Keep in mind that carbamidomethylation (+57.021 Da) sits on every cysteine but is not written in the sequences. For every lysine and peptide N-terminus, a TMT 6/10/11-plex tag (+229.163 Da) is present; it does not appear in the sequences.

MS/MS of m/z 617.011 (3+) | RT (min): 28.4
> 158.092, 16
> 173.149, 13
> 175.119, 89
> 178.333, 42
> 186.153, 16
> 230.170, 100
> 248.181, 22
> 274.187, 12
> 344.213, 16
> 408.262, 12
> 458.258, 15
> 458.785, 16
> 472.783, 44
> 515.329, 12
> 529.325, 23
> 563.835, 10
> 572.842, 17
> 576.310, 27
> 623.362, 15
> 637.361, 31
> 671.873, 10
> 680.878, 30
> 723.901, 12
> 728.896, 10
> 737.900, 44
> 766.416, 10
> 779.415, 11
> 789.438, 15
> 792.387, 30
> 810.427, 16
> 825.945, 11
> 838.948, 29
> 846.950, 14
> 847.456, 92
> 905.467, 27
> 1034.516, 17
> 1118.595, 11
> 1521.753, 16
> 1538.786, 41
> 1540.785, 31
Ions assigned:
* 158.092 = y1-NH3
* 175.119 = y1
* 230.170 = cleaved tag
* 274.187 = y2
* 344.213 = b1
* 408.262 = b3²⁺
* 458.258 = b2
* 472.783 = b4²⁺
* 529.325 = b5²⁺
* 563.835 = b6-H2O²⁺
* 572.842 = b6²⁺
* 576.310 = y5
* 637.361 = b7²⁺
* 671.873 = b8-H2O²⁺
* 680.878 = b8²⁺
* 728.896 = b9-H2O²⁺
* 737.900 = b9²⁺
* 779.415 = b10-H2O²⁺
* 792.387 = y7
* 905.467 = y8
* 1034.516 = y9
Putative peptide: NNKELSESNTVR (very high, 99%)
Mods: only the fixed ones
Chemical formula: C71[13C]8H135N21[15N]2O27
Bonds covered: 11 of 11
Taxon: Homo sapiens

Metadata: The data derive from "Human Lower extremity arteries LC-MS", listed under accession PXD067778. Sampled organism(s): Homo sapiens. The study screens proteins in lower extremity arteries from patients with type 2 diabetes and from non-diabetic controls to find therapeutic targets for diabetic vascular complications. Three diabetic and three control artery samples, obtained at amputation, were labelled with a 6-plex TMT and measured together in repeated injections. Conditions of this sample: material: lower extremity artery. The protein sample was treated with trypsin for digestion. Fragmentation was carried out by HCD, with TripleTOF 5600 as the instrument.